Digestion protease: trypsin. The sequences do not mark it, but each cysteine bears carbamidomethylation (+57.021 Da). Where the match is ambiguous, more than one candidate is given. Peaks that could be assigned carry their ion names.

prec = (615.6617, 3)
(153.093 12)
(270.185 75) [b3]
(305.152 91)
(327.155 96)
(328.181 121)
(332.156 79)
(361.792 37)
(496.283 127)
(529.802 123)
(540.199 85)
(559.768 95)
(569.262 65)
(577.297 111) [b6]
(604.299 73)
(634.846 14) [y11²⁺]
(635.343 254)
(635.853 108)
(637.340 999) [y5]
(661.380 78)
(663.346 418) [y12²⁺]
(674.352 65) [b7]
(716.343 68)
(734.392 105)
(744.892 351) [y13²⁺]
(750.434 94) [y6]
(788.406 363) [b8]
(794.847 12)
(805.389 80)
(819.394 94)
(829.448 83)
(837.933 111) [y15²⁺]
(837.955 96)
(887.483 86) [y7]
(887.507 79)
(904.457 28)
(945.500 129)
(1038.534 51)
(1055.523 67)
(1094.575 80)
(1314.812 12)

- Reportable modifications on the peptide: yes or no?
  Modifications to report: none.

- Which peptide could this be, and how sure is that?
  AVVSYGPNIGHIPHDIR
Estimated probability: 99%

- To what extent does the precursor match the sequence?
  The theoretical value, m/z 615.6637, yields a relative error of -3.3 ppm.

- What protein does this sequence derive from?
  Alkaline/neutral invertase (LOC107819247, A0A1S4CHY8, Nicotiana tabacum), residues 561 to 577; it is shared, with other genes numbering 2.